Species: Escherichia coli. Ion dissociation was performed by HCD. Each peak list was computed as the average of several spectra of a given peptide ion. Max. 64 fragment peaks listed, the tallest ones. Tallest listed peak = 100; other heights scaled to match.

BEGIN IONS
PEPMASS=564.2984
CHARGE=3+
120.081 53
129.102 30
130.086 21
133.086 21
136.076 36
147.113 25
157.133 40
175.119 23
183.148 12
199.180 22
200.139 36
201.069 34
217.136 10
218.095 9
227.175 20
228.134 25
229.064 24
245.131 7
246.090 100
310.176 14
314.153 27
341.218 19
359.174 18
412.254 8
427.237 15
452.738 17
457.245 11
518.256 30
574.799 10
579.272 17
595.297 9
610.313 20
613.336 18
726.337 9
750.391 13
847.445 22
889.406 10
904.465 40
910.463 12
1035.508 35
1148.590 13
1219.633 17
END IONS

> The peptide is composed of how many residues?
It contains 15 residues.

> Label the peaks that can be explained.
y1 +K 147.113 | y2 +Y 310.176 | y3 +F 457.245 | y5 +GV 613.336 | y6 +H 750.391 | y7 +P 847.445 | y8 +G 904.465 | y8 2+ 452.738 | y9 +M 1035.508 | y9 2+ 518.256 | y10 +I 1148.590 | y10 2+ 574.799 | y11 +A 1219.633 | y11 2+ 610.313 | b2 +MN 246.090 | b3 +I 359.174 | y1-H2O 129.102 | y1-NH3 130.086 | b2-NH3 229.064 | a2 218.095 | int II-CO 199.180 | int NI-CO 200.139 | int IM-CO 217.136 | int II 227.175 | int NI 228.134 | int IM 245.131 | int NII 341.218 | int NIIA 412.254 | imm F 120.081 | imm Y 136.076

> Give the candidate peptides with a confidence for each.
- MNIIAIMGPHGVFYK	0.99